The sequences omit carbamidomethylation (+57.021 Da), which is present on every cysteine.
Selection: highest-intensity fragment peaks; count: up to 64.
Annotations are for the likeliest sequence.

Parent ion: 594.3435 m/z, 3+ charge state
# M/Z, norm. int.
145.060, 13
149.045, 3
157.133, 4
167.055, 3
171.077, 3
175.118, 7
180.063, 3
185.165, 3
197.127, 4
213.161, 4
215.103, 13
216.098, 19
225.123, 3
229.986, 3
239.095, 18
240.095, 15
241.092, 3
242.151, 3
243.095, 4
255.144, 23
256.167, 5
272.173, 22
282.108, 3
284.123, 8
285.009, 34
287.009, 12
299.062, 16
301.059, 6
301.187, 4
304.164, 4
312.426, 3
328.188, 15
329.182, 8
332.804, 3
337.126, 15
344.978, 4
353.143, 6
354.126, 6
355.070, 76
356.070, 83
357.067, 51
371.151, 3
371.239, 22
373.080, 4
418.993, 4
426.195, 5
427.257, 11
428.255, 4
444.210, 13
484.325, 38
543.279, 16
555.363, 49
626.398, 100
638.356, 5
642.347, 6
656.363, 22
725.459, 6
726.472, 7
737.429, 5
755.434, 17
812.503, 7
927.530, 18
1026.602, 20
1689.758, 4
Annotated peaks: {"175.118": "y1 +R", "272.173": "y2 +P", "371.239": "y3 +V", "484.325": "y4 +L", "555.363": "y5 +A", "626.398": "y6 +A", "725.459": "y7 +V", "812.503": "y8 +S", "927.530": "y9 +D", "1026.602": "y10 +V", "145.060": "b2 +SG", "216.098": "b3 +A", "329.182": "b4 +I", "444.210": "b5 +D", "543.279": "b6 +V", "656.363": "b7 +L", "755.434": "b8 +V", "255.144": "y2-NH3", "426.195": "b5-H2O", "638.356": "b7-H2O", "737.429": "b8-H2O", "301.187": "a4", "185.165": "VL-CO internal", "197.127": "VP internal", "213.161": "VL internal", "215.103": "DV internal", "242.151": "GAI internal", "256.167": "AAL internal", "328.188": "IDV internal", "427.257": "DVLV internal"}
Candidates:
#1 SGAIDVLVVDSVAALVPR - confident
Mods: none
Molecular formula: C79H137N21O25
Error: -0.4 ppm
Explained intensity: 54%
Backbone bonds with an ion: 16 of 17
Species: Bdellovibrio bacteriovorus
Precursor neutral mass: 1780.009 Da

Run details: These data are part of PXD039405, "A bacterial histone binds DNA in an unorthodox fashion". Sample conditions: organism: Bdellovibrio bacteriovorus; material: cells; extract: whole cell extract; method: Q Exactive, HCD, 120 min gradient. The digest was prepared with trypsin. The method of fragmentation was HCD.